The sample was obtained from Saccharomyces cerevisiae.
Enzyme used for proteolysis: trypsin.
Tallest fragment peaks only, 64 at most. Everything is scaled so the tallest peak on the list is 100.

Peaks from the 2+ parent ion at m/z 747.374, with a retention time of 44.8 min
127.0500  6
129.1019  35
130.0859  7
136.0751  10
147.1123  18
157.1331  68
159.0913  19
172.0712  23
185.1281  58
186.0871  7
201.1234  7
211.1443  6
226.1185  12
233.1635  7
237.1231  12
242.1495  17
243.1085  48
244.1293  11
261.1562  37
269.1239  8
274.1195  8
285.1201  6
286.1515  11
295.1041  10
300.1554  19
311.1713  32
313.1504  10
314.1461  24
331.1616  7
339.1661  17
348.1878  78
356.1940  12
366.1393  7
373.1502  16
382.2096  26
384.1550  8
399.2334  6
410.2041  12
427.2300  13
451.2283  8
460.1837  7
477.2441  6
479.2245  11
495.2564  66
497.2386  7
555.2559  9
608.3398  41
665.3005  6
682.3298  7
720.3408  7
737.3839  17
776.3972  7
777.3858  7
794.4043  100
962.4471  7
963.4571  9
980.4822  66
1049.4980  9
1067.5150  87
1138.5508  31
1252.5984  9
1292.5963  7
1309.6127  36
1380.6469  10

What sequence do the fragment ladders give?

Precursor at m/z 747.374 and 2+, hence neutral mass 1492.733 Da.

Here is the y series, read from the C-terminus and starting from water plus a proton (19.018):
y1 147.1123: +128.0945 = K
y2 261.1562: +114.0439 = N
y3 348.1878: +87.0316 = S
y4 495.2564: +147.0686 = F
y5 608.3398: +113.0834 = L/I
y6 737.3839: +129.0441 = E
y7 794.4043: +57.0204 = G
y8 980.4822: +186.0779 = W
y9 1067.5150: +87.0328 = S
y10 1138.5508: +71.0358 = A
y11 1252.5984: +114.0476 = N
y12 1309.6127: +57.0143 = G
y13 1380.6469: +71.0342 = A
What is left from the last y ion to MH+: 113.09 = L/I

b series (read from the N-terminus; start 1.007, a proton):
b2 185.1281: +184.1208 = maybe A + L/I; order not shown
b3 242.1495: +57.0214 = G
b4 356.1940: +114.0445 = N
b5 427.2300: +71.0360 = A

The peptide matched here is LAGNASWGELFSNK; its mass is calculated as 1492.731 Da. The steps do not tell L from I, so the letters chosen there are not shown by the ladders.

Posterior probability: 0.99
Fragment assignments: 147.1123 -> y1+; 261.1562 -> y2+; 348.1878 -> y3+; 495.2564 -> y4+; 608.3398 -> y5+; 737.3839 -> y6+; 794.4043 -> y7+; 980.4822 -> y8+; 1067.5150 -> y9+; 1138.5508 -> y10+; 1252.5984 -> y11+; 1309.6127 -> y12+; 1380.6469 -> y13+; 185.1281 -> b2+; 242.1495 -> b3+; 356.1940 -> b4+; 427.2300 -> b5+; 129.1019 -> y1-H2O+; 130.0859 -> y1-NH3+; 244.1293 -> y2-NH3+; 331.1616 -> y3-NH3+; 477.2441 -> y4-H2O+; 776.3972 -> y7-H2O+; 963.4571 -> y8-NH3+; 1049.4980 -> y9-H2O+; 1292.5963 -> y12-NH3+; 339.1661 -> b4-NH3+; 410.2041 -> b5-NH3+; 497.2386 -> b6-NH3+; 682.3298 -> b7-H2O+; 157.1331 -> a2+; 399.2334 -> a5+; 172.0712 -> internal-GN; 186.0871 -> internal-NA; 243.1085 -> internal-AGN; 274.1195 -> internal-SW; 300.1554 -> internal-GEL; 314.1461 -> internal-AGNA; 373.1502 -> internal-WGE; 460.1837 -> internal-SWGE; 159.0913 -> imm W